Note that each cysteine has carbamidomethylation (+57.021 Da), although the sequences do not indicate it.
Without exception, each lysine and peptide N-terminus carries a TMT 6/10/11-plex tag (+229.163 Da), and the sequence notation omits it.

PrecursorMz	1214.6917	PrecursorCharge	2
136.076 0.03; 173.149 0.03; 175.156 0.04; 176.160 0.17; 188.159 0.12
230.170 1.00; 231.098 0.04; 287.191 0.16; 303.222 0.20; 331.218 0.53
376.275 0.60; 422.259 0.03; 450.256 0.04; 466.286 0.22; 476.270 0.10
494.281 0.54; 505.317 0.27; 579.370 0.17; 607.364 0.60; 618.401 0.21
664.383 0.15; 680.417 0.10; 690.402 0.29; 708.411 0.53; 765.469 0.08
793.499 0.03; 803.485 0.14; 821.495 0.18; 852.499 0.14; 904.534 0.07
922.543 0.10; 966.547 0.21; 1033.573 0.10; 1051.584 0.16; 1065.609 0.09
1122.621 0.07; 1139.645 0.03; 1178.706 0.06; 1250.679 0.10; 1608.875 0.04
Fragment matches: y1 at 376.275, y2 at 505.317, y3 at 618.401, y4 at 765.469, y5 at 852.499, y6 at 966.547, y7 at 1065.609, y8 at 1178.706, b1 at 331.218, b2 at 494.281, b3 at 607.364, b4 at 708.411, b5 at 821.495, b6 at 922.543, b7 at 1051.584, b8 at 1122.621, b9 at 1250.679, b2-H2O at 476.270, b4-H2O at 690.402, b5-H2O at 803.485, b6-H2O at 904.534, b7-H2O at 1033.573, a1 at 303.222, a2 at 466.286, a3 at 579.370, a4 at 680.417, a5 at 793.499, int. TE at 231.098, immonium Y at 136.076, tag ion at 230.170
Suggested sequence: TYLTITEAQLVNSFLEK
How sure: 99%
Modified residues: only the fixed ones
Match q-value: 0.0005
Organism: Mus musculus
Measured neutral mass: 2427.369 Da
Residues whose order the peaks leave open: none

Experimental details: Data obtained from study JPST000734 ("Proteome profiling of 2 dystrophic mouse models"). In terms of species, the sample is from Mus musculus. Sample details: strain: C57BL/6 background; material: tibialis anterior muscle; health: mixed: healthy and Duchenne muscular dystrophy models; multiplexed genotypes: wild type, mdx, mdx52 (3 mice each); fraction: IEF fraction 57. Digest: trypsin. Acquisition: HCD on Q Exactive.